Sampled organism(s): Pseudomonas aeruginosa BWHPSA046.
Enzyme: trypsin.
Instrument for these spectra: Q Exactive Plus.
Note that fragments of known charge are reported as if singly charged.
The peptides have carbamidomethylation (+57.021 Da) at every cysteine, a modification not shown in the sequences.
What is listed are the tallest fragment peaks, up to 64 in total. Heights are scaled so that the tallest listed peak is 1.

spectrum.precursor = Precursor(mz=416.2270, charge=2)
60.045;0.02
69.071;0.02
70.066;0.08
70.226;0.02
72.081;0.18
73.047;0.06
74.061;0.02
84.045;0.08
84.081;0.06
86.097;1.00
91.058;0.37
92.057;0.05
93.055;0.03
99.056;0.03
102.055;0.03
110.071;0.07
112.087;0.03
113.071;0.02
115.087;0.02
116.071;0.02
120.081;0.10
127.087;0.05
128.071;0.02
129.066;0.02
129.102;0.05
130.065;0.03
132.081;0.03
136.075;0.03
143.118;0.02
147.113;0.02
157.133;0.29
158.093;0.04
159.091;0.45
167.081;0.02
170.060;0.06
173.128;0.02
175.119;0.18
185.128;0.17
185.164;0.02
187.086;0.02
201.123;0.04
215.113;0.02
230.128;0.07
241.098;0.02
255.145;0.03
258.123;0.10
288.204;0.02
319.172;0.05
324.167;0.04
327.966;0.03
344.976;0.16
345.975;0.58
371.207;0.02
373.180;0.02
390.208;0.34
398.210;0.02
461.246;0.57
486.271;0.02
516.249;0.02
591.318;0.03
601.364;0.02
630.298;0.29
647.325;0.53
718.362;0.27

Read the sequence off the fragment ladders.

Precursor at m/z 416.2270 and 2+, hence neutral mass 830.439 Da.

The y series is read from the C-terminus and starts from water plus a proton (19.018):
y1 175.119: +156.101 = R
y3 319.172: +144.053 = possibly G + S (order not shown)
y4 390.208: +71.036 = A
y5 461.246: +71.038 = A
y6 647.325: +186.079 = W
y7 718.362: +71.037 = A
Beyond the last y ion, up to the whole peptide (MH+): 113.08 = L/I

Stepping through the b ions from the N-terminus, beginning from a proton (1.007):
b2 185.128: +184.121 = possibly A + L/I (order not shown)
b3 371.207: +186.079 = W

Combined: LAWAA[144.053]R. These steps give only the mass of each gap. Mass does not tell L from I, so L stands for either.

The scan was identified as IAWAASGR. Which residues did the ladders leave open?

Gap 144.053 -> SG (144.053)
The whole peptide comes to 830.440 Da, against 830.439 measured.

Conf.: 99%
Peak identities:
86.097 imm. L/I
461.246 y5
647.325 y6
159.091 imm. W
390.208 y4
157.133 a2
630.298 y6-NH3
718.362 y7
175.119 y1
185.128 b2
258.123 internal AW
230.128 internal AW-CO
319.172 y3
324.167 y6^2
158.093 y1-NH3
112.087 imm. R-NH3
60.045 imm. S
371.207 b3
215.113 y2-NH3
373.180 y4-NH3